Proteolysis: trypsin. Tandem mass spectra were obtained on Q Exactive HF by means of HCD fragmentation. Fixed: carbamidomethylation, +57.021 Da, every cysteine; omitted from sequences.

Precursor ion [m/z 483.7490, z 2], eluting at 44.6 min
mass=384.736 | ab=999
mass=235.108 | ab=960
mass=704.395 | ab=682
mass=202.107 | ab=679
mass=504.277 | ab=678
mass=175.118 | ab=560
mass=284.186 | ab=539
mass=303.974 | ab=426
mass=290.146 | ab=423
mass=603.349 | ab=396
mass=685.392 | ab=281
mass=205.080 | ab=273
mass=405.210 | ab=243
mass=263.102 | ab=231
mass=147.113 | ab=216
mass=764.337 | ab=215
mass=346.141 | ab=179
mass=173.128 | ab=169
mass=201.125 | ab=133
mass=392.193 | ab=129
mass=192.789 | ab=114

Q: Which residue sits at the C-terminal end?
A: Arginine, symbol R.

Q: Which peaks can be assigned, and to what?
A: 175.118 = y1 +R; 405.210 = y3 +TE; 504.277 = y4 +V; 603.349 = y5 +V; 704.395 = y6 +T; 263.102 = b2 +DF; 346.141 = b3-H2O; 235.108 = a2; 173.128 = int(TV-CO); 201.125 = int(TV)

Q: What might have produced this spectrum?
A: {"DFTVVTER": "99%"}

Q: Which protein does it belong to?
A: Methionine--tRNA ligase, cytoplasmic (mars1, A0AB32TPL0), residues 273 to 280.

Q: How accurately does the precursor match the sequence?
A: Calc. m/z 483.7482, error +1.7 ppm.

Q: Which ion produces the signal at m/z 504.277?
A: Ion: y4. m/z: 504.277. Corresponds to the last 4 residues (VTER), charge 1+.